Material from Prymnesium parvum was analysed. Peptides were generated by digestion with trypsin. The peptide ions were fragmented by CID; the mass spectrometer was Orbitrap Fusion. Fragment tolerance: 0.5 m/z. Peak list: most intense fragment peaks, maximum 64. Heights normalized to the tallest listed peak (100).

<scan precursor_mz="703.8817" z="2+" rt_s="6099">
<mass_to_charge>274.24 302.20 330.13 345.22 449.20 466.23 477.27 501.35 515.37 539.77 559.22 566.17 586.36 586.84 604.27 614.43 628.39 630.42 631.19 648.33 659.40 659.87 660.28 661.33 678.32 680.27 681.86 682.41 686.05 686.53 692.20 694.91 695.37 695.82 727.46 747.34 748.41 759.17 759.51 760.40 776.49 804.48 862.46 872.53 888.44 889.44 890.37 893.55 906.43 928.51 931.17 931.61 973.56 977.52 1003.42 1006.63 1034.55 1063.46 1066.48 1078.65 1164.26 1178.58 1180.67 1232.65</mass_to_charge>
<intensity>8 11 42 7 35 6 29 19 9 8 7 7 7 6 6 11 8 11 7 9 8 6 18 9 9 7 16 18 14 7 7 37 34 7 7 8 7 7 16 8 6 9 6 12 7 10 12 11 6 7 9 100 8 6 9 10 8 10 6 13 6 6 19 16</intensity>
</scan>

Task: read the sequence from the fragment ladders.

Precursor m/z 703.8817, charge 2+, neutral mass 1405.749 Da.

y ladder, starting at 19.018 for water plus a proton, read from the C-terminus:
y2 274.24: +255.22 = possibly R + V (order not shown)
y4 501.35: +227.11 = possibly A + R, or K/Q + V, or L/I + N (order not shown)
y5 614.43: +113.08 = L/I
y6 727.46: +113.03 = L/I
y8 928.51: +201.05 = possibly N + S (order not shown)
y10 1178.58: +250.07 = possibly H + L/I, or S + Y (order not shown)
Last y -> MH+ (whole peptide): 228.18 = possibly D + L/I, or E + V, or M + P, or N + N (order not shown)

b ions, from the N-terminus, starting at a proton (1.007):
b? 566.17: +565.16 = a gap, not read here
b? 680.27: +114.10 = N
b? 906.43: +226.16 = possibly E + P, or L/I + L/I (order not shown)
b? 1034.55: +128.12 = K/Q
b? 1232.65: +198.10 = possibly P + T, or V + V (order not shown)
Whole peptide (MH+, less water) minus the last b ion: 156.10 = R

Between the cleavages of b 566.17 and y 928.51, by the precursor mass: 86.92 = S
Between the cleavages of b 1034.55 and y 274.24, by the precursor mass: 98.97 = V
Between the cleavages of b 1232.65 and y 274.24, by the precursor mass: 99.13 = V

Sequence with mass gaps: [228.18 Da][250.07 Da]SNLL(K/Q)VVR. Read L as L or I.

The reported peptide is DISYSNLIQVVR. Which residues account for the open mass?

Gap 228.18 -> DI (228.111)
Gap 250.07 -> SY (250.095)
The peptide's calculated mass is 1405.757 Da.

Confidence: firm
What each peak is:
prec-H2O^2+: 694.91
y4: 501.35
b11: 1232.65
y5: 614.43
b8-NH3: 889.44
b9: 1034.55
y2: 274.24
y8: 928.51
b8-H2O: 888.44
y6: 727.46
b5: 566.17
b6: 680.27
b8: 906.43
b7-NH3: 776.49
y10: 1178.58